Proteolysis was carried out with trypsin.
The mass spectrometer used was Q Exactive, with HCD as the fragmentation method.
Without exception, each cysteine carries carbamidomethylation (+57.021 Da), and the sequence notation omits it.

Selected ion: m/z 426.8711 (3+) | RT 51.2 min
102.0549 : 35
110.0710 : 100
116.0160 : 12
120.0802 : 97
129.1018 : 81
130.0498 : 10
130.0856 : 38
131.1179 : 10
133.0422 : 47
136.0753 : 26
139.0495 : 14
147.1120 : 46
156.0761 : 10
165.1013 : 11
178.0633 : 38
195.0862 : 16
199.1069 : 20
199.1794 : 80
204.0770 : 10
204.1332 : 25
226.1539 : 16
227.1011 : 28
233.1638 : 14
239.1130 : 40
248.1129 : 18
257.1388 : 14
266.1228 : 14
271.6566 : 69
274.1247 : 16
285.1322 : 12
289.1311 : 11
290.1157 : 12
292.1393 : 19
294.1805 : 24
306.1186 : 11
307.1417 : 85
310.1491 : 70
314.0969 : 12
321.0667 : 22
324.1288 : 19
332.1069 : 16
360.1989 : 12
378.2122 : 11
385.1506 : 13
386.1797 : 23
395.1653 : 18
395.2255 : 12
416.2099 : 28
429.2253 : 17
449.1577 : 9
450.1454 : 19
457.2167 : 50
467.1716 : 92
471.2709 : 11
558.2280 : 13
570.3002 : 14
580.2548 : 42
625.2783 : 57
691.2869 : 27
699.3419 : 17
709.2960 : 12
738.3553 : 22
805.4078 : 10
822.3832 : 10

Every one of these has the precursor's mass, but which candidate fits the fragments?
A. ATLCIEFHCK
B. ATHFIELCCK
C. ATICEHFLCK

Choose B, ATHFIELCCK. Matched b and y ion counts: 2 for A, 10 for B and 2 for C.

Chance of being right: 99%
Fragment ions: {"110.0710": "imm. H", "120.0802": "imm. F", "467.1716": "y3", "307.1417": "y2", "129.1018": "y1-H2O", "310.1491": "b3", "457.2167": "b4", "133.0422": "imm. C(cam)", "147.1120": "y1", "580.2548": "y4", "239.1130": "int TH", "130.0856": "y1-NH3", "102.0549": "imm. E", "691.2869": "y5-H2O", "386.1797": "int THF", "321.0667": "int CC", "292.1393": "b3-H2O", "450.1454": "y3-NH3", "429.2253": "a4", "699.3419": "b6", "570.3002": "b5", "257.1388": "int HF-CO", "290.1157": "y2-NH3", "285.1322": "int HF", "709.2960": "y5", "289.1311": "y2-H2O", "822.3832": "y6", "449.1577": "y3-H2O"}